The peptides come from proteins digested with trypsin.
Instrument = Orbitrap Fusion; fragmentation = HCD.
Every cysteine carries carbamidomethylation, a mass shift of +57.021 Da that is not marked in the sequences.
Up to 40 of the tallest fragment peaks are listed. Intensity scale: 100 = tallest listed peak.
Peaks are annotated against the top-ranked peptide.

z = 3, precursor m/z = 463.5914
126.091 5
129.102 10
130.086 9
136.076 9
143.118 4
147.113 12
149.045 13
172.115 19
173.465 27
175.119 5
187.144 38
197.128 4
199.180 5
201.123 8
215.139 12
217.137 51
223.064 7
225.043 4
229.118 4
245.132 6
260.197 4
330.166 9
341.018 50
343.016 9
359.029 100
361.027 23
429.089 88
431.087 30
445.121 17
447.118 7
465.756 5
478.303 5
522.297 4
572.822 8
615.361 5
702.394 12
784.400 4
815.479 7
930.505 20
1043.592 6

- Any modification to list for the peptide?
  None.

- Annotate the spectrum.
  147.113 y1 +K | 260.197 y2 +L | 478.303 y4 +AF | 615.361 y5 +H | 702.394 y6 +S | 815.479 y7 +L | 930.505 y8 +D | 465.756 y8^2 | 1043.592 y9 +L | 522.297 y9^2 | 572.822 y10^2 +T | 245.132 b2 +ML | 129.102 y1-H2O | 130.086 y1-NH3 | 217.137 a2 | 330.166 int TLD

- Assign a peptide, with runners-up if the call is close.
  MLTLDLSHAFLK
How sure: near certain

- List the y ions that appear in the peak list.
  y1, y2, y4, y5, y6, y7, y8, y9 and y10.

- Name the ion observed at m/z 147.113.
  The peak at m/z 147.113 is y1: the last residue (K), charge 1+.

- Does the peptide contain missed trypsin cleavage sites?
  Count: 0.